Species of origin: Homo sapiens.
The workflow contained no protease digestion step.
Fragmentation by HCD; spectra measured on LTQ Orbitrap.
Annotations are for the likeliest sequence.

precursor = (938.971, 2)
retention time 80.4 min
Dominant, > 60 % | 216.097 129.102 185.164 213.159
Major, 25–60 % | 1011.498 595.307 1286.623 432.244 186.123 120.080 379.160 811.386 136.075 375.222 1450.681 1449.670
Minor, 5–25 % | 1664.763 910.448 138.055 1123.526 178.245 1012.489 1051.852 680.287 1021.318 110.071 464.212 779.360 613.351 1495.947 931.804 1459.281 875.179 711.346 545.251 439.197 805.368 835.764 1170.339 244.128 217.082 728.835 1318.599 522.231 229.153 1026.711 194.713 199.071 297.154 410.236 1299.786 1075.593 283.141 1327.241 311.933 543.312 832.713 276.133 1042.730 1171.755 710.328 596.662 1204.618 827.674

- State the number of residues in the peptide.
  A total of 16 residues.

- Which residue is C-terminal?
  Leucine or isoleucine [L/I].

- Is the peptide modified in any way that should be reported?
  Nope.

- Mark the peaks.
  120.080 immonium F | 136.075 immonium Y | 185.164 a2 | 213.159 b2 | 375.222 y3 | 379.160 SQY internal | 410.236 b4-H2O | 432.244 y4 | 439.197 QYF internal | 464.212 DYGK internal | 595.307 y5 | 710.328 y6 | 811.386 y7 | 910.448 y8 | 1011.498 y9 | 1286.623 y11 | 1664.763 y14

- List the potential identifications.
  1. LVSQYFQTVTDYGKDL 0.99